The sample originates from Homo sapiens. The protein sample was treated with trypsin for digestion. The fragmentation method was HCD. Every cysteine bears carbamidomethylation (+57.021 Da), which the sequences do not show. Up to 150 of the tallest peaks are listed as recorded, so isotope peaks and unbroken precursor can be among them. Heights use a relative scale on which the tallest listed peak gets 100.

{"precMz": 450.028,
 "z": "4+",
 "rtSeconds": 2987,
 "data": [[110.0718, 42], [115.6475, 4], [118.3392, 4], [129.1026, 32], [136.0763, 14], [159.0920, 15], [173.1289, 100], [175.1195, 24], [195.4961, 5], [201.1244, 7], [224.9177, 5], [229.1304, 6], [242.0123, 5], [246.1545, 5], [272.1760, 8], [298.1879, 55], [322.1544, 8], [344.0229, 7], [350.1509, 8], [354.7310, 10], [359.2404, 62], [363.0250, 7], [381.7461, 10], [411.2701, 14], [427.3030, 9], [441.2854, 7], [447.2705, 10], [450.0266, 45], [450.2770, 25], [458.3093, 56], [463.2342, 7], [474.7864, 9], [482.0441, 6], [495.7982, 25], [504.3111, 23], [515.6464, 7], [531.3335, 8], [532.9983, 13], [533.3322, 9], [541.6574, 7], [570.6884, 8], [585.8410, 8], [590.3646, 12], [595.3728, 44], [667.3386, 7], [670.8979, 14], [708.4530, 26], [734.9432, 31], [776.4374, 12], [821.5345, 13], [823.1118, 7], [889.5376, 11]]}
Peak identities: imm(H) = 110.0718; imm(Y) = 136.0763; imm(W) = 159.0920; a2 = 173.1289; y1 = 175.1195; b2 = 201.1244; y2-NH3 = 229.1304; y2 = 246.1545; y5++ = 298.1879; int. YW-CO = 322.1544; int. YW = 350.1509; y6++ = 354.7310; y3 = 359.2404; y7++ = 411.2701; int. IKKG = 427.3030; y4-NH3 = 441.2854; b11+++ = 447.2705; p++++ = 450.0266; p++++ iso1 = 450.2770; y4 = 458.3093; int. LYW = 463.2342; y8-NH3++ = 495.7982; y8++ = 504.3111; y13+++ = 532.9983; y13+++ iso1 = 533.3322; b14+++ = 541.6574; y14+++ = 570.6884; y9++ = 585.8410; y5 = 595.3728; y11++ = 670.8979; y6 = 708.4530; y12++ = 734.9432; y7 = 821.5345
Plausible peptides:
- SIKKGLYWLLHVIAR	99%
Formula: C87H141N23O18
Intensity explained: 82%
Bonds covered: 13 of 14
Protein's organism: Homo sapiens
Order not shown by the fragments: G5-L6